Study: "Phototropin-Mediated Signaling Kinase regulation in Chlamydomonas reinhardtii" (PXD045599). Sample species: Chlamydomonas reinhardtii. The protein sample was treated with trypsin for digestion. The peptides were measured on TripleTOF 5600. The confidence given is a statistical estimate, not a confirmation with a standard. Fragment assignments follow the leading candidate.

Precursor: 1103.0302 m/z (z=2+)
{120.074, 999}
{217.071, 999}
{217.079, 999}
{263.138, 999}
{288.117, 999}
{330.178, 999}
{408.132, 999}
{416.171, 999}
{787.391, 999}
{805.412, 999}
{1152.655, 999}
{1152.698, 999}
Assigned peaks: y(2) at 263.138 | b(2) at 217.079 | b(3) at 288.117 | b(8) at 805.412 | b(8)-H2O at 787.391
Best candidate: TDALGAYLLTSDADEYDKPF (60%)
Observed mass: 2204.046 Da